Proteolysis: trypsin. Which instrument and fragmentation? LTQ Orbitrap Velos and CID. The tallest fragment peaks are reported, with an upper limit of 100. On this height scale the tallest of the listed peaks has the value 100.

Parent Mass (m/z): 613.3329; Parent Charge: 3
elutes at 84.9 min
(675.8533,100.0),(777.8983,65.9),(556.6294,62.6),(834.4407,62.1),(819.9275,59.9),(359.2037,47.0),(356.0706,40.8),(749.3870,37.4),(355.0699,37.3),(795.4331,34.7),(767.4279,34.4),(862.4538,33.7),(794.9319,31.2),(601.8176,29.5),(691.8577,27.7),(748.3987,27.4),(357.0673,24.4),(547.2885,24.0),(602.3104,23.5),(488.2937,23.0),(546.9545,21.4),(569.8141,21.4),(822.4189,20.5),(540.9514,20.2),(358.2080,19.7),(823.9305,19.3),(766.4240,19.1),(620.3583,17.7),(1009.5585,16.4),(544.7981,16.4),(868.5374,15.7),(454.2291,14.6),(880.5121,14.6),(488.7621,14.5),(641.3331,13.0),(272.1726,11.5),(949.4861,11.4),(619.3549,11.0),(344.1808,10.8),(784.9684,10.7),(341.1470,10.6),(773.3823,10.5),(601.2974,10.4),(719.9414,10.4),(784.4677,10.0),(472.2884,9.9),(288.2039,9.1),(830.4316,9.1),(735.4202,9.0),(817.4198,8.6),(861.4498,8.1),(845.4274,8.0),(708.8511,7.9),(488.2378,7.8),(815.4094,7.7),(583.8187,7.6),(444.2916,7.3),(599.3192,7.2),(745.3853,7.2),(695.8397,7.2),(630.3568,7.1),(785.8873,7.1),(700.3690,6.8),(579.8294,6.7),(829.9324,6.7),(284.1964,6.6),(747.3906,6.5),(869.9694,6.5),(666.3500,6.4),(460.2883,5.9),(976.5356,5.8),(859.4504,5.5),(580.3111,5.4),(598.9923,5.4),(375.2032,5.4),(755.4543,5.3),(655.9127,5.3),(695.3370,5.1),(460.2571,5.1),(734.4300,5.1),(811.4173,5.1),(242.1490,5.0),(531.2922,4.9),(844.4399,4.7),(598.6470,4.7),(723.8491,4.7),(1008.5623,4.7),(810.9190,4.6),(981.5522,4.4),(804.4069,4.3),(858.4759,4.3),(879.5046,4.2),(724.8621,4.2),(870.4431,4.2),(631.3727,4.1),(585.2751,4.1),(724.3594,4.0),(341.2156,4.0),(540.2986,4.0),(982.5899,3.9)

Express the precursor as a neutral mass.
Neutral mass: 1836.977 Da; formula: (m/z − 1.00728) × 3.

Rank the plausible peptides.
VALGFPDVHLELSTPSR (99%)

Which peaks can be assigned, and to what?
242.15 → internal ALG
284.20 → b3
341.22 → b4
359.20 → y3
547.29 → y5
556.63 → y15^3+
569.81 → y10^2+
580.31 → y16^3+
675.85 → y12^2+
700.37 → b7
749.39 → y13^2+
777.90 → y14^2+
834.44 → y15^2+
861.45 → y16-17^2+